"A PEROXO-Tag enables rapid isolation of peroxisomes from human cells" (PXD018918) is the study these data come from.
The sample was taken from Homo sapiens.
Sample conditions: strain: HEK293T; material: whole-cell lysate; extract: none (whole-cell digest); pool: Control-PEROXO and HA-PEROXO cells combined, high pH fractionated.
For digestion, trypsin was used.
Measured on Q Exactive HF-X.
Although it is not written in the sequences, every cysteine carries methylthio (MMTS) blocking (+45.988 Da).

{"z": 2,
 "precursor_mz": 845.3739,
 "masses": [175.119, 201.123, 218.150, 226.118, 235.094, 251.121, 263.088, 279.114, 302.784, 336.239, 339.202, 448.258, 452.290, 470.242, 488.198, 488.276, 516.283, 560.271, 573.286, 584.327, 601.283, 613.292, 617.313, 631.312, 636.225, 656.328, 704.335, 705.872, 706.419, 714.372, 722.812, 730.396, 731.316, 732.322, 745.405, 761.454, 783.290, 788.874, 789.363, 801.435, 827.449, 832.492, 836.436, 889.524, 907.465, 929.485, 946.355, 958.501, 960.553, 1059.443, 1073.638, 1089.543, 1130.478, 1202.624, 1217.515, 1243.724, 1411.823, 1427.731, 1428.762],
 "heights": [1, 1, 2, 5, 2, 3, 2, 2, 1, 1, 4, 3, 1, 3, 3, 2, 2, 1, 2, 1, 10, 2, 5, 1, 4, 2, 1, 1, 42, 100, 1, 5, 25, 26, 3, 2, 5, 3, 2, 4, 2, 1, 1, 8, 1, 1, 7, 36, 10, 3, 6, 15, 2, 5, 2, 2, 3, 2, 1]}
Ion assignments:
- a2, 201.12
- b5, 560.27
- b6-H2O, 613.29
- b6, 631.31
- y5, 636.23
- y12^2, 731.32
- y6, 783.29
- b8, 907.47
- y7, 946.36
- y8, 1059.44
- y9, 1130.48
- y10, 1217.52
Proposed sequence: DIPFSAIYFPCYAH
Conf.: 90%
Mass error: -2.1 ppm
Explained intensity: 14%
Bond coverage: 7 of 13
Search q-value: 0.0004
From protein: Electrogenic aspartate/glutamate antiporter SLC25A13, mitochondrial (SLC25A13, Q9UJS0)
Protein positions: 493-506
Observed mass: 1688.733 Da
Residues whose order the peaks leave open: D1-I2, P3-F4, P10-H14